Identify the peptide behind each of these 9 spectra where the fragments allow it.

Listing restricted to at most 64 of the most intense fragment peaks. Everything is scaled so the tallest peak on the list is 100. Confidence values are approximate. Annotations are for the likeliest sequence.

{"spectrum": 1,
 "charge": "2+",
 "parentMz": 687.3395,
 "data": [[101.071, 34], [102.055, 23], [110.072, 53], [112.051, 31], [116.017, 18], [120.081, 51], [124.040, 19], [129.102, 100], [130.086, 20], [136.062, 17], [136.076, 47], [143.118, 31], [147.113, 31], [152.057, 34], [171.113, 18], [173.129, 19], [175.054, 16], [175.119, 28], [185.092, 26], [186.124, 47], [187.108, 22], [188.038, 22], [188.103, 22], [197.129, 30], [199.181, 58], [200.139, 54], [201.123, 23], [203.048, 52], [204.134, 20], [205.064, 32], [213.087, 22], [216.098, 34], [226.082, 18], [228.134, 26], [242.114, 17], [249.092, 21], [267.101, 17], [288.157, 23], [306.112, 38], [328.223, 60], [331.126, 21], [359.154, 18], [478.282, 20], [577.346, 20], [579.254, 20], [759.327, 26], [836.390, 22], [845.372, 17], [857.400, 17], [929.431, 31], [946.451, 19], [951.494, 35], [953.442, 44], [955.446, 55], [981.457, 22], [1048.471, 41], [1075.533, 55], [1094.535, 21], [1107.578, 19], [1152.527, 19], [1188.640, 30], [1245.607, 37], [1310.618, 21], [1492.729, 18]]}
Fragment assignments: y2 267.101, b2 228.134, b4 478.282, b5 577.346, b9 951.494, b11 1107.578, y1-H2O 102.055, y2-H2O 249.092, y3-H2O 306.112, a2 200.139, imm(H) 110.072
Potential peptides: {"NLLHVTDTGVGM(+15.99)T": 0.70}

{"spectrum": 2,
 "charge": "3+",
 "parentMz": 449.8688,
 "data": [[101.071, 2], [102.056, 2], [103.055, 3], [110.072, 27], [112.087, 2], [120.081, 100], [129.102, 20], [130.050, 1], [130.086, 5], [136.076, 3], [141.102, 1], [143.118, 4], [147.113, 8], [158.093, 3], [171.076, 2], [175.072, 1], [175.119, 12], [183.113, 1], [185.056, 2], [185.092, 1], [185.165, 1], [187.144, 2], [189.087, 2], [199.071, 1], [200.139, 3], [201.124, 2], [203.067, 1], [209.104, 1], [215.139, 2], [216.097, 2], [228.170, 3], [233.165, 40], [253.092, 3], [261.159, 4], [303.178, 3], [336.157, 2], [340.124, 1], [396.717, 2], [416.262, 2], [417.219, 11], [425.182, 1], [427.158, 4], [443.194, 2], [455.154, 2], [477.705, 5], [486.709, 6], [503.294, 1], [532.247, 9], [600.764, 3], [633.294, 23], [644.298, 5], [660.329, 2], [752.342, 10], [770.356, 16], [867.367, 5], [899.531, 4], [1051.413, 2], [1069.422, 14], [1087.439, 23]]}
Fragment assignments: y1 175.119, y2 303.178, y3 417.219, y4 532.247, y5 633.294, y6 770.356, y7(2+) 443.194, y8(2+) 486.709, y9 1087.439, y10(2+) 600.764, b2 261.159, y1-NH3 158.093, y6-H2O 752.342, y7-H2O 867.367, y8-H2O(2+) 477.705, y9-H2O 1069.422, a2 233.165, DS-CO internal 175.072, DS-H2O internal 185.056, DS internal 203.067, DH internal 253.092, SDH internal 340.124, DSDH internal 455.154, imm(Q) 101.071, imm(H) 110.072, imm(R-NH3) 112.087, imm(F) 120.081
Potential peptides: {"FIDSDHTDNQR": 0.99}
Precursor mass error: -0.4 ppm
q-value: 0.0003

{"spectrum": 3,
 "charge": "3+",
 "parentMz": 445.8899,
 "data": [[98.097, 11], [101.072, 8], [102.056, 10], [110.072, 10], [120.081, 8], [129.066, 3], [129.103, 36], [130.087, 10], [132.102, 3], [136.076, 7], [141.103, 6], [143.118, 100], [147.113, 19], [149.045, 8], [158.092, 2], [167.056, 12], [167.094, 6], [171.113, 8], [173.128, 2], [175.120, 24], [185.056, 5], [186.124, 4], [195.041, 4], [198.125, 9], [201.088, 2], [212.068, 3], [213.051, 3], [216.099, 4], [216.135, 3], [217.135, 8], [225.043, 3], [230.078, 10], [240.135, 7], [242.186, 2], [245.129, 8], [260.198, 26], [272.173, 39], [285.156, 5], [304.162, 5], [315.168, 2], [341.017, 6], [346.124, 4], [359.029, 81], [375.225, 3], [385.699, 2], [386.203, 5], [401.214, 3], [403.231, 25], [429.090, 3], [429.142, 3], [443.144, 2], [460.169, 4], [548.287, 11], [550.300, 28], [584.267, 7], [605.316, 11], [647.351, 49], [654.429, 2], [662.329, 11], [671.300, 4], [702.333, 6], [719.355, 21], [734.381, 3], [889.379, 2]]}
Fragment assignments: y1 175.120, y2 304.162, y3 403.231, y4 550.300, y5 647.351, y6 734.381, b2 315.168, b3 386.203, y1-NH3 158.092, b5-H2O 584.267, b6-H2O 671.300, imm(E) 102.056, imm(F) 120.081
Potential peptides: {"KE(+57.02)AESSPFVER": 0.35, "(+57.02)-KEAESSPFVER": 0.20, "K(+57.02)EAESSPFVER": 0.10, "KEAE(+57.02)SSPFVER": 0.05}
The fragments leave the site open.

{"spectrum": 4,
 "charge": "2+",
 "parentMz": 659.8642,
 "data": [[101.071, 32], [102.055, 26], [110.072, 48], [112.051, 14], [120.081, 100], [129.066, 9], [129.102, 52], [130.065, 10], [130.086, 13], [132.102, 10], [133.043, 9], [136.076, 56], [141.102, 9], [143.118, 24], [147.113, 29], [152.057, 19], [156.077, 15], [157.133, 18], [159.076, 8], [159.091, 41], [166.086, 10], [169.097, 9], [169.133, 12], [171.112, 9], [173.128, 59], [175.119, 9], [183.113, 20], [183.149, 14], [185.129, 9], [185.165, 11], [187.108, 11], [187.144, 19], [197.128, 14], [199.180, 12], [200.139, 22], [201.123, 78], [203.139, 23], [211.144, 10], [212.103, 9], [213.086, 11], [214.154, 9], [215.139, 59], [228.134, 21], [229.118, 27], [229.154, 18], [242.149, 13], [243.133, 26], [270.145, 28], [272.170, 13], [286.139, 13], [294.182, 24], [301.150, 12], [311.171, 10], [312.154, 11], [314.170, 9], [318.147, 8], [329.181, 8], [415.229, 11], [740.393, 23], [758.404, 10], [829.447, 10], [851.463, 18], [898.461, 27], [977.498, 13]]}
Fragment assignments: y2 203.139, b2 228.134, b3 329.181, b8 758.404, b9 829.447, y2-H2O 185.129, b3-H2O 311.171, b3-NH3 312.154, b8-H2O 740.393, b10-H2O 898.461, a1 101.071, a2 200.139
Potential peptides: {"QVTITGSAASISLA": 0.80}

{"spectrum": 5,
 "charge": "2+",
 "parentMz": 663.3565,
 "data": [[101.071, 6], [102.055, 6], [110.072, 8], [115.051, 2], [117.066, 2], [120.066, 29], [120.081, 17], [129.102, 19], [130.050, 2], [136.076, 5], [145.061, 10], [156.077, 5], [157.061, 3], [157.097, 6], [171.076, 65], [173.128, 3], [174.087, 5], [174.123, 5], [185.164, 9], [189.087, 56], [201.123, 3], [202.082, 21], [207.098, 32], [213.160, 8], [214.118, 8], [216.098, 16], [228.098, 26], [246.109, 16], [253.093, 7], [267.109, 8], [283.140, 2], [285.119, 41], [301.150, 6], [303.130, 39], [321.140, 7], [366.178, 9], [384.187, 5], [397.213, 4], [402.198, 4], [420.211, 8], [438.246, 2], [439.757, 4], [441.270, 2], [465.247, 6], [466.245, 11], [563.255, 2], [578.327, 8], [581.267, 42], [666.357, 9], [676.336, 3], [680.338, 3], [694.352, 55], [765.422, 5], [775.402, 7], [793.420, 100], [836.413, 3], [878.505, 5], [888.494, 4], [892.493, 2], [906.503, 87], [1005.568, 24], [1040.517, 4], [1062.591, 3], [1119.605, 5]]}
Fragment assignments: y1 120.066, y2 207.098, y4 321.140, y5 420.211, b2 216.098, b4 466.245, b5 581.267, b6 694.352, b7 793.420, b7(2+) 397.213, b8 906.503, b9 1005.568, b10 1062.591, b11 1119.605, y1-H2O 102.055, y2-H2O 189.087, y3-H2O 246.109, y4-H2O 303.130, y5-H2O 402.198, b5-H2O 563.255, b6-H2O 676.336, b7-H2O 775.402, b8-H2O 888.494, a4 438.246, a6 666.357, a7 765.422, a8 878.505, GG internal 115.051, GS-CO internal 117.066, VG-CO internal 129.102, GS internal 145.061, VG internal 157.097, IV-CO internal 185.164, GGS internal 202.082, IV internal 213.160, VGG internal 214.118, HD internal 253.093, VGGS internal 301.150, IHD internal 366.178, DIVL internal 441.270, HDIV internal 465.247, imm(Q) 101.071, imm(H) 110.072
Potential peptides: {"SQIHDIVLVGGST": 0.99}
Precursor mass error: -0.2 ppm
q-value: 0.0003

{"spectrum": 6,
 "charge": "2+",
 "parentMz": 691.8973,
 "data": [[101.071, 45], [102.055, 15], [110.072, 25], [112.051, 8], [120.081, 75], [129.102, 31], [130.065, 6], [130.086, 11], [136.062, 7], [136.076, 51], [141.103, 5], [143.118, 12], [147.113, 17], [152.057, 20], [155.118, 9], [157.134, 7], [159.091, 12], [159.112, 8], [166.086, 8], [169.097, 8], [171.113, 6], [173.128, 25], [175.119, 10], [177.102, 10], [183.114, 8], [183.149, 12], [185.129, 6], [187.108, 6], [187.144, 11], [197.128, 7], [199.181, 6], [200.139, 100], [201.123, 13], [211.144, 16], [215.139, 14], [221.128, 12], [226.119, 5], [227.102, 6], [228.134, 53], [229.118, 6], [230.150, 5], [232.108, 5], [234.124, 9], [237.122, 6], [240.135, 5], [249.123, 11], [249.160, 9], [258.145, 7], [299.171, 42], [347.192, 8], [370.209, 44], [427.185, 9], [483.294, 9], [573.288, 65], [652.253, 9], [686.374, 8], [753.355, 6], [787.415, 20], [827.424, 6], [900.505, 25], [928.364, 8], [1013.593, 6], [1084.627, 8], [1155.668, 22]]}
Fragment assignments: y1 147.113, y3 347.192, y5 573.288, y6 686.374, y7 787.415, y8 900.505, y9 1013.593, y10 1084.627, y11 1155.668, b2 228.134, b3 299.171, b4 370.209, b5 483.294, y1-H2O 129.102, y1-NH3 130.086, y2-H2O 258.145, a1 101.071, a2 200.139, VA-CO internal 143.118, AL-CO internal 157.134, VA internal 171.113, IP-CO internal 183.149, AL internal 185.129, LT-CO internal 187.144, LT-H2O internal 197.128, IP internal 211.144, LT internal 215.139, PE internal 227.102, PEAE internal 427.185, imm(E) 102.055
Potential peptides: {"(+57.02)-AVAALLTIPEAEK": 0.70}

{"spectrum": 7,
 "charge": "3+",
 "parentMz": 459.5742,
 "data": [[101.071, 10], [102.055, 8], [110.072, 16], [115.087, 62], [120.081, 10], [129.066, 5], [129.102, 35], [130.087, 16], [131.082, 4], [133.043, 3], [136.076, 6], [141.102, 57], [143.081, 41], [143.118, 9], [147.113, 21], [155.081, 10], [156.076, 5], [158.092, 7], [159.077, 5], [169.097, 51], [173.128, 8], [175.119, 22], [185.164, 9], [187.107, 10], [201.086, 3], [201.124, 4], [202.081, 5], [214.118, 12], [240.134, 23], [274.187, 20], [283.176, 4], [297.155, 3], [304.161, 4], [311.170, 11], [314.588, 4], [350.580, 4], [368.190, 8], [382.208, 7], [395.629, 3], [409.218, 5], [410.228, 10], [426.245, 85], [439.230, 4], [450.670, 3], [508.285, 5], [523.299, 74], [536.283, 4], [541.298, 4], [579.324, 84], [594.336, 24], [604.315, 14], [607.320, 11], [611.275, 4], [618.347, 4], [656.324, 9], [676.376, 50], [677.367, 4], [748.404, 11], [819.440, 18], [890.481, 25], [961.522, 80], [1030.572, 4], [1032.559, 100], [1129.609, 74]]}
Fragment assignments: y1 175.119, y4 426.245, y5 523.299, y6 594.336, b1 129.066, b3 297.155, b4 368.190, b5 439.230, y1-NH3 158.092, y4-NH3 409.218, a1 101.071
Potential peptides: {"(+57.02)-AAPAAAAAMAPPGPR": 0.40, "AAPAAAAAM(+57.02)APPGPR": 0.25}
The fragments leave the site open.

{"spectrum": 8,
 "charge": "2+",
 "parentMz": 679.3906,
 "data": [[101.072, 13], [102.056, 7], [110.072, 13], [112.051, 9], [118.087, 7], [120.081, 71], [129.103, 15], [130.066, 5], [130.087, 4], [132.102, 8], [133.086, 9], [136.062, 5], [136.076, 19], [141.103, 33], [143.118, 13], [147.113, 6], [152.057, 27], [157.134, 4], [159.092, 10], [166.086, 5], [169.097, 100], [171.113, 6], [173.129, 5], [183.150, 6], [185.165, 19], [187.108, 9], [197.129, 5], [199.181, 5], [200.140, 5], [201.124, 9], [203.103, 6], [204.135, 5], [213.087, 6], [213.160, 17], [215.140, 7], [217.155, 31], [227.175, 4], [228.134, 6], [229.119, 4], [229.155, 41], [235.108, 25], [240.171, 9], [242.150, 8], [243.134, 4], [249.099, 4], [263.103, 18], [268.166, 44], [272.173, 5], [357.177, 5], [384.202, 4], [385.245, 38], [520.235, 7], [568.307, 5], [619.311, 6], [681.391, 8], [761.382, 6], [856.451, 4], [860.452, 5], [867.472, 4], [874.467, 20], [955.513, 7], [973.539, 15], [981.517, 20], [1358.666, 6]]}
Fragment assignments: y1 118.087, y2 217.155, y4 385.245, b2 213.160, b8 874.467, b9 973.539, b8-H2O 856.451, a2 185.165, VPA internal 268.166, LQD internal 357.177, imm(Q) 101.072, imm(F) 120.081
Potential peptides: {"VILQDFTGVPAVV": 0.85}
Precursor mass error: +1.0 ppm
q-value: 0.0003

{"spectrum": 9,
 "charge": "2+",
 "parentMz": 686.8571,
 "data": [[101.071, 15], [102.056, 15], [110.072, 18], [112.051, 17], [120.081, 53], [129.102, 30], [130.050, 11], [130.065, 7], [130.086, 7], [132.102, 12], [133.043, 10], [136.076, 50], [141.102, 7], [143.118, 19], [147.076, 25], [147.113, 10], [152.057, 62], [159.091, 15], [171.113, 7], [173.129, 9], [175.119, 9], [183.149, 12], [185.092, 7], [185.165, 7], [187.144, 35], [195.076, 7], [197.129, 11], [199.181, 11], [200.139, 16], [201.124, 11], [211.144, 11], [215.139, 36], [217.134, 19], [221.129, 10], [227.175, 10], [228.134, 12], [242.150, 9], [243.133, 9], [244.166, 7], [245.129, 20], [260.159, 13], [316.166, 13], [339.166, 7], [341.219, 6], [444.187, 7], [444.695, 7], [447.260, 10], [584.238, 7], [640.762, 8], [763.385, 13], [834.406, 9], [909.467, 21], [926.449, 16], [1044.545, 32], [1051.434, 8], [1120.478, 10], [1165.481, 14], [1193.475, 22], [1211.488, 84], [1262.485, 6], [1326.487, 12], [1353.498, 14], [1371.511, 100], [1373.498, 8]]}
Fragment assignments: no ion series assigned
Potential peptides: no reliable match

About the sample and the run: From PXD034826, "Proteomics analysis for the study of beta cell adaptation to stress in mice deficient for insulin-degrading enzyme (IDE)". In terms of species, the sample is from Mus musculus. The sample was digested using trypsin. Tandem mass spectra were obtained on timsTOF. Fragment m/z values are singly charged equivalents where a charge could be assigned, and as recorded otherwise.